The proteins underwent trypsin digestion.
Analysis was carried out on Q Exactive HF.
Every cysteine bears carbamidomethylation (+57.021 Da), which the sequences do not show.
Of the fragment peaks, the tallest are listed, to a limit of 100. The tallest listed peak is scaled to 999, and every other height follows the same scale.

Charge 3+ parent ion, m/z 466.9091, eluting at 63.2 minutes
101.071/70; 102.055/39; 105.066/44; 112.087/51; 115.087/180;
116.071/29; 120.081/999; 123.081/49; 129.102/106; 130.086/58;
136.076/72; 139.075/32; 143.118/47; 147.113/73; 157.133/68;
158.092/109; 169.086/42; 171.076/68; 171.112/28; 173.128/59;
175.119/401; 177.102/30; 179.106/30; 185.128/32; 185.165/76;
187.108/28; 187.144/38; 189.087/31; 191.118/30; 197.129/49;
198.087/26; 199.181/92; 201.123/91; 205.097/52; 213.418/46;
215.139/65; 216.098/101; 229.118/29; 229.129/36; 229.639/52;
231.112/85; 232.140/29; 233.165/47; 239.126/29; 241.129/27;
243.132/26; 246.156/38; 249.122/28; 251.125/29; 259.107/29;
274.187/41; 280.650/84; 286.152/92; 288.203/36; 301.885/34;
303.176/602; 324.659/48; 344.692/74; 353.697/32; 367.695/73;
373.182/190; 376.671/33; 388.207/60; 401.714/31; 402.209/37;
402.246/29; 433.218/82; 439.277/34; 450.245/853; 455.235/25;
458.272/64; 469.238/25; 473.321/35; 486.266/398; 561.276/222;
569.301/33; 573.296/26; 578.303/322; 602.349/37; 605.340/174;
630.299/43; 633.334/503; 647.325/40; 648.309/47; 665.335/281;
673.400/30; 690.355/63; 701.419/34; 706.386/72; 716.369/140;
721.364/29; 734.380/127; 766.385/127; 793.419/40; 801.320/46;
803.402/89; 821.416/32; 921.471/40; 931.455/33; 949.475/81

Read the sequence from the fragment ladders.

Taking the precursor at m/z 466.9091 with its charge of 3+, we get a neutral mass of 1397.705 Da.

We read the y series from the C-terminus, starting from water plus a proton (19.018):
y1 175.119: +156.101 = R
y2 246.156: +71.037 = A
y3 303.176: +57.020 = G
y4 450.245: +147.069 = F
y5 578.303: +128.058 = Q
y6 665.335: +87.032 = S
y7 766.385: +101.050 = T
MH+ - last y ion: 632.33 = a gap that this step does not resolve

b series, read from the N-terminus, starting from a proton (1.007):
b? 373.182: +372.175 = a gap consistent with W + W
b? 486.266: +113.084 = L/I
b? 633.334: +147.068 = F
b? 734.380: +101.046 = T
b? 821.416: +87.036 = S
b? 949.475: +128.059 = Q

That gives <372.175>LFTSQFGAR; these steps do not settle the rest. Each L may be isoleucine.

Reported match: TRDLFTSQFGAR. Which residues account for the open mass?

TRD accounts for the 372.175 gap (calc. 372.176).
The peptide's calculated mass is 1397.705 Da.

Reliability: 99%
Fragment ions:
m/z 101.071: Imm-Q
m/z 112.087: Imm-R-17
m/z 120.081: Imm-F
m/z 158.092: y(1)-17
m/z 171.076: int TS-18
m/z 175.119: y(1)
m/z 177.102: int FG-28
m/z 189.087: int TS
m/z 198.087: int SQ-18
m/z 201.123: int DL-28
m/z 205.097: int FG
m/z 216.098: int SQ
m/z 229.118: int DL
m/z 229.129: y(2)-17
m/z 231.112: int FT-18
m/z 241.129: b(2)-17
m/z 246.156: y(2)
m/z 249.122: int FT
m/z 286.152: y(3)-17
m/z 303.176: y(3)
m/z 324.659: y(6)-17^2
m/z 367.695: b(6)^2
m/z 373.182: b(3)
m/z 402.209: b(7)-18^2
m/z 433.218: y(4)-17
m/z 450.245: y(4)
m/z 458.272: a(4)
m/z 469.238: b(4)-17
m/z 486.266: b(4)
m/z 561.276: y(5)-17
m/z 578.303: y(5)
m/z 605.340: a(5)
m/z 633.334: b(5)
m/z 647.325: y(6)-18
m/z 648.309: y(6)-17
m/z 665.335: y(6)
m/z 706.386: a(6)
m/z 716.369: b(6)-18
m/z 734.380: b(6)
m/z 766.385: y(7)
m/z 793.419: a(7)
m/z 803.402: b(7)-18
m/z 821.416: b(7)
m/z 921.471: a(8)
m/z 931.455: b(8)-18
m/z 949.475: b(8)